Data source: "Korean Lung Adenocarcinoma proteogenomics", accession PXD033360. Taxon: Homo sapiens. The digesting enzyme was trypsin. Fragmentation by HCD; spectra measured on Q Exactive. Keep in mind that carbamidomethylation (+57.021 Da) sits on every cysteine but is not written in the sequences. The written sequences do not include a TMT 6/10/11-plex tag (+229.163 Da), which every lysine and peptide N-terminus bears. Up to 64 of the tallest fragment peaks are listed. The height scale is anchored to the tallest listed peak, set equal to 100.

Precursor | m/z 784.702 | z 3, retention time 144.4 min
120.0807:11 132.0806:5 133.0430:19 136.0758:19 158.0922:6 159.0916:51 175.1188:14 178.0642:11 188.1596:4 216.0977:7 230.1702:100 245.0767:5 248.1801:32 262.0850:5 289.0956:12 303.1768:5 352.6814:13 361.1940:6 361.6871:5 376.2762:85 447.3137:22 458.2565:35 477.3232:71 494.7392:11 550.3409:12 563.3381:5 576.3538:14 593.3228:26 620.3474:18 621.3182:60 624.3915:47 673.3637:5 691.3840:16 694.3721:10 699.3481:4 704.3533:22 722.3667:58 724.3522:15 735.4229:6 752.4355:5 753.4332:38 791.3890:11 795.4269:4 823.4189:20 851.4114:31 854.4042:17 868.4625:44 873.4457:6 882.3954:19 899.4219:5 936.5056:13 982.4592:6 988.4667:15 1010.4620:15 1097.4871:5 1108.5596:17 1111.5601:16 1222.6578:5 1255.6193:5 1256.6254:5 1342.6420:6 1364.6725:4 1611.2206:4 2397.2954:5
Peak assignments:
376.2762	y1
477.3232	y2
624.3915	y3
753.4332	y4
868.4625	y5
1111.5601	y7
1255.6193	y9
1342.6420	y10
458.2565	b4
621.3182	b5
722.3667	b6
882.3954	b7
1010.4620	b8
1097.4871	b9
735.4229	y4-H2O
704.3533	b6-H2O
593.3228	a5
694.3721	a6
854.4042	a7
982.4592	a8
216.0977	int(QS)
245.0767	int(DE)
262.0850	int(TC)
289.0956	int(CQ)
120.0807	Imm-F
133.0430	Imm-C(cam)
136.0758	Imm-Y
159.0916	Imm-W
230.1702	whole tag
1256.6254	y9 isotope
Best hit: GGGGYTCQSGSGWDEFTK, 0.99
Monoisotopic mass: 2351.0894 Da
Matched intensity: 69%
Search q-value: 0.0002
Neutral mass: 2351.084 Da
Order not shown by the fragments: G1-G4, G10-S11, G12-W13